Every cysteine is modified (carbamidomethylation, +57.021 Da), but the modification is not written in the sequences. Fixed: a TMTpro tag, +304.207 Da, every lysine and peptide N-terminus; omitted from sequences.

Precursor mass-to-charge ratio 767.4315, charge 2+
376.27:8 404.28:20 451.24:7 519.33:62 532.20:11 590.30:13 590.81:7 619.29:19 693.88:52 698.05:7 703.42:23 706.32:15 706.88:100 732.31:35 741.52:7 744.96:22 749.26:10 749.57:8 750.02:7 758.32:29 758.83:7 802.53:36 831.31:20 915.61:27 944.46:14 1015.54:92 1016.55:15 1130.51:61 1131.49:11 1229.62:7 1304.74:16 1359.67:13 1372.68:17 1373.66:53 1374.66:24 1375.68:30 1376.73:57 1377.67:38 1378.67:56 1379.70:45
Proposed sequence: VDALVLSGGGGER
Match probability: 0.99
PTMs: only the fixed ones | Error: +0.1 ppm | Share of listed intensity explained: 46% | Bonds covered: 8 of 12 | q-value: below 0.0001 | Source protein: PIG-L family deacetylase (KY5_0154c, A0A291Q0R6) | Protein positions: 42-54 | Neutral mass: 1532.848 Da | Order taken from the database: G8-E12
Identified fragments: 376.27 [a1] | 404.28 [b1] | 519.33 [b2] | 532.20 [y6] | 590.30 [b3] | 619.29 [y7] | 703.42 [b4] | 732.31 [y8] | 758.32 [precursor-H2O++] | 802.53 [b5] | 831.31 [y9] | 915.61 [b6] | 944.46 [y10] | 1015.54 [y11] | 1016.55 [y11 isotope] | 1130.51 [y12] | 1131.49 [y12 isotope] | 1359.67 [b12]

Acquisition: This sample is of Streptomyces formicae origin. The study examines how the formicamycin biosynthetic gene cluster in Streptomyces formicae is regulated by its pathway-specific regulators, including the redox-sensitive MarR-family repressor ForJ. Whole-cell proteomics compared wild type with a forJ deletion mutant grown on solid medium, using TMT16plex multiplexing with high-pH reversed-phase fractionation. Recorded for this sample: material: whole-cell biomass; medium: SFM agar; time: 5 days growth. The peptides result from digestion with trypsin. Instrument = Orbitrap Eclipse; fragmentation = CID. Low-resolution MS/MS; allow 0.5 m/z on fragment masses.